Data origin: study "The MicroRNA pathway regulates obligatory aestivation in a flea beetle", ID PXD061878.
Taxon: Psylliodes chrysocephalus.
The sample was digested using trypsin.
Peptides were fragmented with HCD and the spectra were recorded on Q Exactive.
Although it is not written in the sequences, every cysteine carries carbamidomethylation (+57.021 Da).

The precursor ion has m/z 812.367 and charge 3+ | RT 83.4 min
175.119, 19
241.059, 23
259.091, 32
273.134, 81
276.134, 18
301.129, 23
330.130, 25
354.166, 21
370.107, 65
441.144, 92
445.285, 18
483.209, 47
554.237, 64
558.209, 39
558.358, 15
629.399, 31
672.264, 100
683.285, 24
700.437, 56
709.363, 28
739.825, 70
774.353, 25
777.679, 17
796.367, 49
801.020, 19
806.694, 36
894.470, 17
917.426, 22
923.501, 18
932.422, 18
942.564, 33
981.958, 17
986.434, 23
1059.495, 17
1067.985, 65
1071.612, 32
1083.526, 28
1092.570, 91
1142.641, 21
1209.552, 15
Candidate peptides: {"NWGDVSVFGDLDPTGEFVVSTR + a calcium ion in place of two protons (+37.947 Da) (site open)": "uncertain"}
Peak labels: y10 = 1092.570, a2 = 273.134, y20++ = 1067.985, b5-H2O = 554.237, precursor-NH3+++ = 806.694, y21+++ = 774.353, b2 = 301.129, y1 = 175.119, y17++ = 932.422, y8 = 894.470, y18++ = 981.958